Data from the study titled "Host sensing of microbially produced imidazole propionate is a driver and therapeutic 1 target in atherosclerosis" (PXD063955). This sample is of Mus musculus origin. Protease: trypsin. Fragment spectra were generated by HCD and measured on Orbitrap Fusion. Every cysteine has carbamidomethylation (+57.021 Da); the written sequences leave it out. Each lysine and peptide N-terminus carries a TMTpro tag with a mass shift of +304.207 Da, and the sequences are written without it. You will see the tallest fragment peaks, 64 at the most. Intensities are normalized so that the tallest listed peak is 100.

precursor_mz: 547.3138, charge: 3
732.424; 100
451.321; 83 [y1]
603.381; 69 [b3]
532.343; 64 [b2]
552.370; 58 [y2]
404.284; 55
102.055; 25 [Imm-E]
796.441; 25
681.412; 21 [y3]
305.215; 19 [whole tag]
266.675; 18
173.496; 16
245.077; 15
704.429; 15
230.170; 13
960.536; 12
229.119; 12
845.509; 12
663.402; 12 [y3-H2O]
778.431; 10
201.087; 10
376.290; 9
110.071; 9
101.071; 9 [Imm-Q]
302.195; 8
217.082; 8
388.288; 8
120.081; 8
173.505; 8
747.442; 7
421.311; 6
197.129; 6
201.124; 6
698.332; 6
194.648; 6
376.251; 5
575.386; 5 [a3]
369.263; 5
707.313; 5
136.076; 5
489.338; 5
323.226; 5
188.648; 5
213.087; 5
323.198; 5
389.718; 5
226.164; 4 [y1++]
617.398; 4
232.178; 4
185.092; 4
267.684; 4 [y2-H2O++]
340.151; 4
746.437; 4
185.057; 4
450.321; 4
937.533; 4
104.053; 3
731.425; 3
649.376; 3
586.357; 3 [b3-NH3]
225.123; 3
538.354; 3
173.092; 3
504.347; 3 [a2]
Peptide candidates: {"QVANGQGETK": 0.95}
Formula: C57[13C]14H120N16[15N]4O23
Error: +0.6 ppm
Protein: C-Jun-amino-terminal kinase-interacting protein 4 (Spag9, Q58A65)
Protein positions: 656-665
Neutral mass: 1638.920 Da
Order not fixed by the main ion series: Q1-V2, N4-G7
Likely interfering peptide: VQAELDETK [z=3] - 732.42 [b4], 796.44 [y4], 845.51 [b5], 960.54 [b6]